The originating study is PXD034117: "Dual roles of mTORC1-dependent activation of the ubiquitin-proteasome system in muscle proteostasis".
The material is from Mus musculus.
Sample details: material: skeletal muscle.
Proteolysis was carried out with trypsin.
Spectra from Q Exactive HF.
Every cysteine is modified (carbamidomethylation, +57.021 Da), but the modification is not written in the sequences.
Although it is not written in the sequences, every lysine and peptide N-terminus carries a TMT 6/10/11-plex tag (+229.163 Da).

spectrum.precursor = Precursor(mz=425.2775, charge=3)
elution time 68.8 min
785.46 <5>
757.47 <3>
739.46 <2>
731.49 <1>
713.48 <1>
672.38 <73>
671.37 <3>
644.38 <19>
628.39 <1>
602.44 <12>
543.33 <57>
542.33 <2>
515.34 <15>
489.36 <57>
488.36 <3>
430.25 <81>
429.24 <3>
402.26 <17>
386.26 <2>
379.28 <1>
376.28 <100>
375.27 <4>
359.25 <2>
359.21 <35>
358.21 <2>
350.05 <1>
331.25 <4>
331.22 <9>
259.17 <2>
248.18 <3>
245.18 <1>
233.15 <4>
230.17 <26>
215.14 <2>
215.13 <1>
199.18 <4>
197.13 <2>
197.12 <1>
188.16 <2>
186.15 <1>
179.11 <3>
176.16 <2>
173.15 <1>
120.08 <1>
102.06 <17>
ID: EALELLK, possible, 45%; or EALELIK, possible, 45%
The I/L forms fit the peaks equally well.
Fragment annotation under the best match: 102.06 immonium E, 230.17 tag ion, 245.18 y2++, 331.22 a1+, 359.21 b1+, 359.25 y1-NH3+, 376.28 y1+, 402.26 a2+, 430.25 b2+, 489.36 y2+, 515.34 a3+, 543.33 b3+, 602.44 y3+, 644.38 a4+, 672.38 b4+, 713.48 y4-H2O+, 731.49 y4+, 757.47 a5+, 785.46 b5+